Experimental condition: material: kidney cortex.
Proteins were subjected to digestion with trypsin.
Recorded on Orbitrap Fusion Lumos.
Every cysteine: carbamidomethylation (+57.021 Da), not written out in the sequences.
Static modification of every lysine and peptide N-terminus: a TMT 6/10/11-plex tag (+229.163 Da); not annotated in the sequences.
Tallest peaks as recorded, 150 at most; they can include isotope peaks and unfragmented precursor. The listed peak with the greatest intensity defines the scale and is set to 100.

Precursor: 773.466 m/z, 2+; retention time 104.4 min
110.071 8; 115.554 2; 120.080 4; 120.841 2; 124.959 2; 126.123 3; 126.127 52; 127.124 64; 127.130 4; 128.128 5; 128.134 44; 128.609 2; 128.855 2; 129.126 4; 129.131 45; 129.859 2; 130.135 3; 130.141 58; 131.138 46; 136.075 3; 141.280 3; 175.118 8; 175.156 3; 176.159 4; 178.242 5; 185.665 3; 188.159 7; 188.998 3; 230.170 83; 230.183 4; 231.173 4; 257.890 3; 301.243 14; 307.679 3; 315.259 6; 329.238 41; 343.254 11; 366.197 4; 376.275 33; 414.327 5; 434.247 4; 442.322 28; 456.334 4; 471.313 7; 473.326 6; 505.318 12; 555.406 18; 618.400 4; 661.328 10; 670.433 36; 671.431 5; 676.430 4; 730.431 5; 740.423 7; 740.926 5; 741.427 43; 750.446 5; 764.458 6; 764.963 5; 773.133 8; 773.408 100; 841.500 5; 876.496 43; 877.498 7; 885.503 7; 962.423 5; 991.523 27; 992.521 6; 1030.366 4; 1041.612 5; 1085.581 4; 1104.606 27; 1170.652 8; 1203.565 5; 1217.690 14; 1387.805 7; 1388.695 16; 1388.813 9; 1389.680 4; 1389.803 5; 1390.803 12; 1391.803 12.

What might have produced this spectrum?
VILN(+0.98)GNSLEK (confidence 99%)

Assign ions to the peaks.
  376.28 y1
  505.32 y2
  618.40 y3
  876.50 y6
  991.52 y7
  1104.61 y8
  1217.69 y9
  329.24 b1
  442.32 b2
  555.41 b3
  670.43 b4
  841.50 b6
  1041.61 b8
  1170.65 b9
  301.24 a1
  414.33 a2
  764.46 precursor-H2O++
  230.17 whole tag
  126.12 reporter ion
  126.13 reporter ion
  127.12 reporter ion
  127.13 reporter ion
  128.13 reporter ion
  128.13 reporter ion
  129.13 reporter ion
  129.13 reporter ion
  130.14 reporter ion
  130.14 reporter ion
  131.14 reporter ion
  231.17 whole tag 13C
  671.43 b4 13C
  764.96 precursor-H2O++ 13C
  877.50 y6 13C
  992.52 y7 13C

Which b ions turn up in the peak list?
b1, b2, b3, b4, b6, b8 and b9.

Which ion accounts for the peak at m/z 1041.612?
Identity of m/z 1041.612: b8 - the first 8 residues (VILNGNSL), charge 1+.

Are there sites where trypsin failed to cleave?
None present.